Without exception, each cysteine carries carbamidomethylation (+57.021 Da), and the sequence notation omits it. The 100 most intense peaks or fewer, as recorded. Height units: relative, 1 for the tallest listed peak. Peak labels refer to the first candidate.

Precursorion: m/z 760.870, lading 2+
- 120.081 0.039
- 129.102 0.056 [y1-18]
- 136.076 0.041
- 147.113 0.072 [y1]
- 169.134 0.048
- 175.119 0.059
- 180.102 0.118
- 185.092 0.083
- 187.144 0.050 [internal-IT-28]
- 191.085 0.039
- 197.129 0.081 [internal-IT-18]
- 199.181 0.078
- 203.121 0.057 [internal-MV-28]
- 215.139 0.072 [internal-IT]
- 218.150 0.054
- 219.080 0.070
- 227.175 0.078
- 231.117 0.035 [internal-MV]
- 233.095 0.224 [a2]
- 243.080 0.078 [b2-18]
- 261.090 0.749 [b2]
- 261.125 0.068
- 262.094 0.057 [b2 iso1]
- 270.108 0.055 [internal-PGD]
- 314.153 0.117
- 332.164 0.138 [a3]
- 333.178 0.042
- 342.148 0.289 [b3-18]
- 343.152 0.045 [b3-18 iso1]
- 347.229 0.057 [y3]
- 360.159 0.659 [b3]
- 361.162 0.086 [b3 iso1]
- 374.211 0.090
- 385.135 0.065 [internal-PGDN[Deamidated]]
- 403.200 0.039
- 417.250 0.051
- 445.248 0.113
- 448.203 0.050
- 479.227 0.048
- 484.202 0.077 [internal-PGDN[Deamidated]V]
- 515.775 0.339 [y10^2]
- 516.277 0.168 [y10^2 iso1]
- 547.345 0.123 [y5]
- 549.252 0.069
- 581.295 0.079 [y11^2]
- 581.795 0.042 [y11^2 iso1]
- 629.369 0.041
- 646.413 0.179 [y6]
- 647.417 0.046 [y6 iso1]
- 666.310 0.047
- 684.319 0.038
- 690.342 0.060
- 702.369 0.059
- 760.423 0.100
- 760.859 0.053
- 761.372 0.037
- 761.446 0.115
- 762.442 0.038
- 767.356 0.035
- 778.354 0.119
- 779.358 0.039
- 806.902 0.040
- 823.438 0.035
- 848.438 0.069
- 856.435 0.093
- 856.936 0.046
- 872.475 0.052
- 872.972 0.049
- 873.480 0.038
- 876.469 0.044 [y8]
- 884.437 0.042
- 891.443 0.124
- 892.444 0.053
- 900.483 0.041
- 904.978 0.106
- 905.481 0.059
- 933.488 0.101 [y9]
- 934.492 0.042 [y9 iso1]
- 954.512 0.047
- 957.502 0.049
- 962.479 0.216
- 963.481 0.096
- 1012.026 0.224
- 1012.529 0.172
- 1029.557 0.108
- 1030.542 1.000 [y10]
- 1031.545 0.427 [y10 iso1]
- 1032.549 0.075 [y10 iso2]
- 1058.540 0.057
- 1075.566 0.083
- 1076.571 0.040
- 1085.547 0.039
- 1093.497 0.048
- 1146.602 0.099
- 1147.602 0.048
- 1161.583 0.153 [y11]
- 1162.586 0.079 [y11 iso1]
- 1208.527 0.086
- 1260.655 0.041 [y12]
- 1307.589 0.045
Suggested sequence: EMVMPGDN[Deamidated]VSITVK, 0.98
PTMs: deamidation on N8; Share of listed intensity explained: 57%; Cleavages seen: 9 of 13; Protein's organism: Cupriavidus necator; Neutral mass: 1519.725 Da

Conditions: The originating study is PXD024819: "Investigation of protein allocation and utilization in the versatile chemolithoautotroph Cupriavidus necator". The material is from Cupriavidus necator H16. Sample conditions: strain: H16 (DSM 428); genome: GCA_000009285.2; material: whole cells; setting: chemostat steady state; medium: minimal medium, ammonium limitation (fructose carbon source); dilution rate: 0.20 per hour. Proteolysis was carried out with trypsin. The instrument in this experiment was Q Exactive HF; ions were fragmented by HCD.